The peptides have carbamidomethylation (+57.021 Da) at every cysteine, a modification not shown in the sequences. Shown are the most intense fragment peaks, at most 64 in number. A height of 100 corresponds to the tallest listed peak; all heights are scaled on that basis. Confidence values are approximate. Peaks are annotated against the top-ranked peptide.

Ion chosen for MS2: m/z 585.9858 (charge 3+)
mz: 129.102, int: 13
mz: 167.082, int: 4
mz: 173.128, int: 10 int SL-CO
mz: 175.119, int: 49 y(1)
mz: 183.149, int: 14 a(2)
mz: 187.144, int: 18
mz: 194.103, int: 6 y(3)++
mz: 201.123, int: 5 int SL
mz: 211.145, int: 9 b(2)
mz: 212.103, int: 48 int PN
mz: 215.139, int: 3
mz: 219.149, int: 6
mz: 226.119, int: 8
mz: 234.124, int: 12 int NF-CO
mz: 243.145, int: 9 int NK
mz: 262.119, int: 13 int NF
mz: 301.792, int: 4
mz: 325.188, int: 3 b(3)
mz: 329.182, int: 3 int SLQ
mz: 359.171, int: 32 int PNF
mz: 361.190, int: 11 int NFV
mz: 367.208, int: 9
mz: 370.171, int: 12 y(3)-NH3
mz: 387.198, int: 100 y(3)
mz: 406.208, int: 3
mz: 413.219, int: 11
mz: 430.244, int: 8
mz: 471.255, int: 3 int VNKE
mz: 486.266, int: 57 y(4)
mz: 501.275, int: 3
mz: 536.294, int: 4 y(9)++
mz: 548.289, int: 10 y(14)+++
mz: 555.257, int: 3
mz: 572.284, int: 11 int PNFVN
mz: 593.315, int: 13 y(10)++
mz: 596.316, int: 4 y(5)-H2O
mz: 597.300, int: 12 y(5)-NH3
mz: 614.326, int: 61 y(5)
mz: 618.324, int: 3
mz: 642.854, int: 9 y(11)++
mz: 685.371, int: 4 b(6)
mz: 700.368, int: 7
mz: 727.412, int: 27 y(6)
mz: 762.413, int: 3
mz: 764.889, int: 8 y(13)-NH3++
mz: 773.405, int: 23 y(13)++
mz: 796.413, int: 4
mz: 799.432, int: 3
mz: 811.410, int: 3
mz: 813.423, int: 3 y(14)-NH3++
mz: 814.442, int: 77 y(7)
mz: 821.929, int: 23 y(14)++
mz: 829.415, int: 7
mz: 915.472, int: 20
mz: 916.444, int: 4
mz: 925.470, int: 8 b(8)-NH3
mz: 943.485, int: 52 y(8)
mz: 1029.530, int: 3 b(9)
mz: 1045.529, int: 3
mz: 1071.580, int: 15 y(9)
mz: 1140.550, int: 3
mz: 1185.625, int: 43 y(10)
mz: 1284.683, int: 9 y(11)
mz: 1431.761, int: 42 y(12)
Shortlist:
#1 IPNFVNKESLQVPDR (0.99)
Chemical formula: C78H126N22O24
Calculated mass: 1754.9315 Da
Matched intensity: 85%
Protein's organism: Sordaria macrospora

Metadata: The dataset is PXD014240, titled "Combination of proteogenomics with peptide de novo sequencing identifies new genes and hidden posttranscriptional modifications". The sample is from Sordaria macrospora. Recorded for this sample: strain: R19027 (wild type); genotype: wild type; genome: PRJNA391581; material: mycelium; time: 7 days; medium: BMM liquid medium; method: trypsin digestion, pH 8. The sample was digested using trypsin.